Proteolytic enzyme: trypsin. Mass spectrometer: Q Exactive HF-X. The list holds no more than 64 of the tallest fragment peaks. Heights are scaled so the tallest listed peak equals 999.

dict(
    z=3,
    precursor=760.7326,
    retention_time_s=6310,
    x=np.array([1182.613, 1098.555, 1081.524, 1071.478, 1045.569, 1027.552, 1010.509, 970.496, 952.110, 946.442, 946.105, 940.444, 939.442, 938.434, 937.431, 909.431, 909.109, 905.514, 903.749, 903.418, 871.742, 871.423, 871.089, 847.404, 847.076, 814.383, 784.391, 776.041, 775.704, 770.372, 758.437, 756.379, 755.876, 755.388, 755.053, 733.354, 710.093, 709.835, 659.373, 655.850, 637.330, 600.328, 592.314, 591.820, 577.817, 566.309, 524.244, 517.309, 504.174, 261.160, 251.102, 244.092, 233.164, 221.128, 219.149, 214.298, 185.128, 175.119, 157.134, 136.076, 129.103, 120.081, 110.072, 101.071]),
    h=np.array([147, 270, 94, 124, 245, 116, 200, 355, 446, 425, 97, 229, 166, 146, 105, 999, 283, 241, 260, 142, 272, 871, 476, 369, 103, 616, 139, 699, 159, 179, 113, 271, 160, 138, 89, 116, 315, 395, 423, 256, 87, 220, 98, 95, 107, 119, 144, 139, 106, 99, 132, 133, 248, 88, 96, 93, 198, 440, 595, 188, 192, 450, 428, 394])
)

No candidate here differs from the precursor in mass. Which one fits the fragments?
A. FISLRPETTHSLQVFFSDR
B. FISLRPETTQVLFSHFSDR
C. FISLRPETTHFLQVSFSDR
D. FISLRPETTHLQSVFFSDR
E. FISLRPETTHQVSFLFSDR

Answer: E (FISLRPETTHQVSFLFSDR). Ion matches (b and y): 9 for A, 5 for B, 8 for C, 9 for D and 13 for E.

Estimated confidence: 99%
Fragment ions: 175.12 [y1] | 524.24 [y4] | 637.33 [y5] | 784.39 [y6] | 871.42 [y7] | 970.50 [y8] | 1098.56 [y9] | 1010.51 [y17^2+] | 261.16 [b2] | 1045.57 [b9] | 1182.61 [b10] | 591.82 [b10^2+] | 655.85 [b11^2+] | 1081.52 [y9-NH3] | 1027.55 [b9-H2O] | 233.16 [a2] | 755.05 [precursor-NH3^3+] | 101.07 [immonium Q] | 110.07 [immonium H] | 120.08 [immonium F] | 755.39 [precursor-NH3^3+ isotope]